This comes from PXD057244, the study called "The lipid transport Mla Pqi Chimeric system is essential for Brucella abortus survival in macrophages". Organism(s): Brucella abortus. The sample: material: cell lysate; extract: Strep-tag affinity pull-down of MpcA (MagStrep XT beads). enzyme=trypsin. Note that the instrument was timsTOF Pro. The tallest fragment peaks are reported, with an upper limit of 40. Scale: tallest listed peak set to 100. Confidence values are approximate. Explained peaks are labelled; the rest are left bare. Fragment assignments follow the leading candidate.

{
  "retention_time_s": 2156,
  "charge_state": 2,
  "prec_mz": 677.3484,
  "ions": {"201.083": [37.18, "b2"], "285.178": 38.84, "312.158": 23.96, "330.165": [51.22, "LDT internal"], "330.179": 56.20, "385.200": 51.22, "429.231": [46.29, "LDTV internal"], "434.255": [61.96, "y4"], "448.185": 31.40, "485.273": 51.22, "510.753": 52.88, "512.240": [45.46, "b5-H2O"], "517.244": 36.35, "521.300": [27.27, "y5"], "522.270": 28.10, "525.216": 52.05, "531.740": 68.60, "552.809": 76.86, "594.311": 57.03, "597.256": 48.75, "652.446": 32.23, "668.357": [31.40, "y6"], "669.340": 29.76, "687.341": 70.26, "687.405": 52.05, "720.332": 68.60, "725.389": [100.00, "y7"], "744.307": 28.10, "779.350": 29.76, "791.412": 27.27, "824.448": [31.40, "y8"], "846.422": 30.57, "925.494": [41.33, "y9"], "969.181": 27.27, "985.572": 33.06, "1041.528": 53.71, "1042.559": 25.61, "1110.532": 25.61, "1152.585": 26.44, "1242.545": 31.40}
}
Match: EALDTVGFSSLSK, 0.99
Modified residues: none; Theoretical neutral mass: 1352.6824 Da; Intensity explained: 27%; Cleavages seen: 7 of 12; Protein match: Type I restriction modification DNA specificity domain-containing protein (BruAb2_0392, Q578W3); Protein's organism: Brucella abortus; Order not shown by the fragments: E1-A2, L3-D4, S10-K13